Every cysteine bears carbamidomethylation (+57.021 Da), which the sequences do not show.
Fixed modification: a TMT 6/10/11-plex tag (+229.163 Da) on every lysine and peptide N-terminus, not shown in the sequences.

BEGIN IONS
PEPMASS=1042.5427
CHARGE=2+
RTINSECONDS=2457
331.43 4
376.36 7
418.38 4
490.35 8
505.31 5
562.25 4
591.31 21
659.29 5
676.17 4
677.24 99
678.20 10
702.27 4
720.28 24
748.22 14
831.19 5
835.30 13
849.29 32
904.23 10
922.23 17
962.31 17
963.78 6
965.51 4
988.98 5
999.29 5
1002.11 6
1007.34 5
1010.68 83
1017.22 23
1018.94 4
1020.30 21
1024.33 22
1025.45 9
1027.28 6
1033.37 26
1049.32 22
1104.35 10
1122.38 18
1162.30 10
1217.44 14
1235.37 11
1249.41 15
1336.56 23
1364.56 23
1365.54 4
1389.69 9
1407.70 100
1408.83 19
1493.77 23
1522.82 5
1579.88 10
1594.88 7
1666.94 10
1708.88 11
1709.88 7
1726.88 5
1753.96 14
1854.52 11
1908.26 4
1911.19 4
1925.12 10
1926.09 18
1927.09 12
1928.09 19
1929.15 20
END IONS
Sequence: TSSGDASSLSIEETNK
Reliability: near certain
Chemical formula: C80[13C]8H148N20[15N]2O35
Theoretical neutral mass: 2083.0687 Da
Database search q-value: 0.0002
Measured neutral mass: 2083.071 Da
Order taken from the database: none
Matched peaks:
ion	m/z
y11	1407.70
b5	677.24
y5	849.29
p-H2O²⁺	1033.37
y4	720.28
b12	1364.56
y10	1336.56
b13	1493.77
b9-H2O	1017.22
y7	1049.32
y3	591.31
y11 iso1	1408.83
b10	1122.38
b8	922.23
y6	962.31
y9	1249.41
b11-H2O	1217.44
y15	1753.96
b6	748.22
b7	835.30
b11	1235.37
b15	1708.88
b10-H2O	1104.35
y8	1162.30
b8-H2O	904.23
y14	1666.94
b5 iso1	678.20
y13	1579.88
y11-H2O	1389.69
y2	490.35
b15 iso1	1709.88
y1	376.36
y5-H2O	831.19
b5-H2O	659.29
a9	1007.34
y12	1522.82
b3	505.31
b12 iso1	1365.54
y4-H2O	702.27
b4	562.25

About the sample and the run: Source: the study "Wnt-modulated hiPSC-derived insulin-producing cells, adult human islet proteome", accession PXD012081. The origin of the sample is Homo sapiens. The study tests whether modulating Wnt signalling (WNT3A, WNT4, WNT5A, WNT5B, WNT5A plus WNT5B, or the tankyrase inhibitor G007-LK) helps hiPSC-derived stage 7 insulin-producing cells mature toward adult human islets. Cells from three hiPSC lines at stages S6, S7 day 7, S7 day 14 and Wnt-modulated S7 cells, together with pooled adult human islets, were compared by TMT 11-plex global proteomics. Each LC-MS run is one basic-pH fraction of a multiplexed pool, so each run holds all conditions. Sample details: run type: fraction series; material: hiPSC-derived pancreatic endocrine cells and adult pancreatic islets (mixed in TMT pool); extract: basic pH reversed-phase peptide fraction. The proteins were cleaved with trypsin. The measurements used Orbitrap Fusion as the mass spectrometer and CID for fragmentation. Fragments were measured at unit resolution, so match them within 0.5 m/z.